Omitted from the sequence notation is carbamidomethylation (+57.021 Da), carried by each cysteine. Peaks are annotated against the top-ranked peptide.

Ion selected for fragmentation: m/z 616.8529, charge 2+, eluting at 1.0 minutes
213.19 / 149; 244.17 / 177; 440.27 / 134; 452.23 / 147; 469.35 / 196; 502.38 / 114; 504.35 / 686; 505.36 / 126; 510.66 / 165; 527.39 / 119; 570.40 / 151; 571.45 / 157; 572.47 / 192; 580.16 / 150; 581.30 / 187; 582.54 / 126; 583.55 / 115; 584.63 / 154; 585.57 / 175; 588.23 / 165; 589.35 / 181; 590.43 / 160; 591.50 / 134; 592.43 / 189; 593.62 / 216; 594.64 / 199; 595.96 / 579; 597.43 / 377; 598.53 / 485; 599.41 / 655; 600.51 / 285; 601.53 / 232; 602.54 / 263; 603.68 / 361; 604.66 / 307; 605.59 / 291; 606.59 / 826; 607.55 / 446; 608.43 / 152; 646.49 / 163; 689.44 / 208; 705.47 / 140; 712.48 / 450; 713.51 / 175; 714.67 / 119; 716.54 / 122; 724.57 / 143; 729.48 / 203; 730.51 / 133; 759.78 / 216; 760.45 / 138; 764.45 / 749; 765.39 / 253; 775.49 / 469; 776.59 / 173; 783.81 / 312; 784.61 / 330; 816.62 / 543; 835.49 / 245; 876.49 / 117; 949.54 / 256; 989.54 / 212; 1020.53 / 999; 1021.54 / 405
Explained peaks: 213.19 [b2], 244.17 [y2], 452.23 [b5-NH3], 469.35 [b5], 504.35 [y4], 505.36 [y4 iso1], 729.48 [b7], 764.45 [y6], 765.39 [y6 iso1], 835.49 [y7], 949.54 [y8], 989.54 [b9], 1020.53 [y9], 1021.54 [y9 iso1]
Best match: IVANAFLPYPK
ID confidence: secure, 99%
PTMs: none; Chemical formula: C61H93N13O14; Theoretical neutral mass: 1231.6965 Da; Mass error: -4.3 ppm; Backbone bonds with an ion: 6 of 10; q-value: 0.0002; Order not shown by the fragments: I1-V2, F6-L7, P8-Y9, P10-K11

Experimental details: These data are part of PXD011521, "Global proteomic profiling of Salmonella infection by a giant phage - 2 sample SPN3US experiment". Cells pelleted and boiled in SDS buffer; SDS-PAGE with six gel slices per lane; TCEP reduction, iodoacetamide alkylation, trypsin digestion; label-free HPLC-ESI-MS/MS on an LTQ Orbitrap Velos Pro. Peptides were produced with trypsin as the protease. The experiment used LTQ Orbitrap Velos as its mass spectrometer. Fragment tolerance: 0.5 m/z.